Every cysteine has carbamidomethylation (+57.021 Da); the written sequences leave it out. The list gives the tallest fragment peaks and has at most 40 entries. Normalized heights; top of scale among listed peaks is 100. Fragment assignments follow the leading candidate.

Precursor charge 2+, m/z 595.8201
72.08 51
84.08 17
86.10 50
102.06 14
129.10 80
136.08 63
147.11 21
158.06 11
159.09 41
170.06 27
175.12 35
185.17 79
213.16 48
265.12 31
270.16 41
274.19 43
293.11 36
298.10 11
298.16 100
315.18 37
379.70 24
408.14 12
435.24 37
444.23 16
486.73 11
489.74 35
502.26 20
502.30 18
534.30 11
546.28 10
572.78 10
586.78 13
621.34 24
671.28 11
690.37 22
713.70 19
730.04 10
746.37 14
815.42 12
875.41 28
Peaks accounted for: y1 +R (175.12) | y3 +PY (435.24) | y4 +V (534.30) | y5 +S (621.34) | y6 2+ +H (379.70) | y7 +G (815.42) | y8 2+ +Y (489.74) | y9 2+ +I (546.28) | b2 +VI (213.16) | a2 (185.17) | imm. V (72.08) | imm. L/I (86.10) | imm. Y (136.08)
Best hit: VIYGHSVPYR
How sure: 99%
Other contenders: n/a
Modifications: none
Formula: C56H83N15O14
Error: +1.1 ppm
Intensity explained: 40%
Backbone bonds with an ion: 8 of 9
Neutral mass: 1189.626 Da

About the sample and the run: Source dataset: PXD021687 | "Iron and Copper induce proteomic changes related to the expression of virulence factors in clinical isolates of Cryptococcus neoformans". Sample origin: Cryptococcus neoformans VNI. Conditions of this sample: strain: clinical isolate 2807 (VNI); material: cytoplasmic protein extract of yeast cells; medium: minimal medium. Proteins were cut into peptides with trypsin. Spectra were acquired on Q Exactive HF.